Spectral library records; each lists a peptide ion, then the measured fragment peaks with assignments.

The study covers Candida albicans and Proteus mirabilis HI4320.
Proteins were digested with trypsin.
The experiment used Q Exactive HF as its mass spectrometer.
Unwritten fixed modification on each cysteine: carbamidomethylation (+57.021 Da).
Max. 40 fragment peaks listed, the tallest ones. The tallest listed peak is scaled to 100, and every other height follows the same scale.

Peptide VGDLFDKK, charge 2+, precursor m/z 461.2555
120.0808 44 [immonium F]; 129.1021 100 [a2]; 130.0861 22 [y1-NH3]; 136.0755 14; 147.1124 27 [y1];
155.0815 6; 157.0963 15 [b2]; 158.0920 4; 175.1199 12; 177.1020 5;
185.0919 4; 197.1642 4; 201.1228 19 [internal-DL-CO]; 217.7278 4; 226.1185 22;
229.1189 5 [internal-DL]; 233.1655 7; 244.1282 19 [a3]; 246.1819 4; 257.1964 10 [y2-H2O];
258.1464 5; 267.1129 5; 272.1236 25 [b3]; 275.2073 44 [y2]; 284.1711 5;
286.1394 19 [internal-GDL]; 376.1859 5 [internal-DLF]; 390.2344 17 [y3]; 391.1944 5 [internal-FDK]; 472.2867 5;
500.2832 9; 537.3007 19 [y4]; 650.3824 14 [y5]; 651.3946 5; 678.3533 4;
679.3595 10; 694.3401 4; 765.4121 6 [y6]; 804.4231 4 [y7-H2O]; 822.4321 26 [y7]
Chance of being right: 99%